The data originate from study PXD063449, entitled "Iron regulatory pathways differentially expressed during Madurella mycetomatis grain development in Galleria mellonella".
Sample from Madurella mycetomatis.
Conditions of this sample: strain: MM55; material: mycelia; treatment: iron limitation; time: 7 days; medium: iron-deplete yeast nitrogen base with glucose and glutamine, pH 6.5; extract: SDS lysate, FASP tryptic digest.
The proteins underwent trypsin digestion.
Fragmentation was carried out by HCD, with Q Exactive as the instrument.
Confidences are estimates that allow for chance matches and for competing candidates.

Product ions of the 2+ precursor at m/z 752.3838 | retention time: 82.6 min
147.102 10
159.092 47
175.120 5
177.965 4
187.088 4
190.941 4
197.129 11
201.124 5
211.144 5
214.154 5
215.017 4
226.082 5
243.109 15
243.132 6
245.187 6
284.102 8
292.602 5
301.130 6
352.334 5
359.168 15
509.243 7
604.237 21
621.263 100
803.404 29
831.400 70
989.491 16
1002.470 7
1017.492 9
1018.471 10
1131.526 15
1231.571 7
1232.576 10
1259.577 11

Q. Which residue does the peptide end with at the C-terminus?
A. Leucine or isoleucine [L/I].

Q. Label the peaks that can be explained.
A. 245.187 (y2 +IL), 359.168 (b3 +RSD), 621.263 (b5 +FD), 831.400 (b7 +PL), 1017.492 (b8 +W), 509.243 (b8++), 1131.526 (b9 +N), 1259.577 (b10 +Q), 604.237 (b5-NH3), 803.404 (a7), 989.491 (a8), 211.144 (int. PL), 243.109 (int. NQ), 301.130 (int. WN), 159.092 (imm(W))

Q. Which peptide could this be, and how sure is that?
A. RSDFDPLWNQIL
ID confidence: very strong

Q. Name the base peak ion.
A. That's b5 at m/z 621.263, in other words the first 5 residues (RSDFD), charge 1+.

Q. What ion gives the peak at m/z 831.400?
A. Peak m/z 831.400 -> b7: the first 7 residues (RSDFDPL), charge 1+.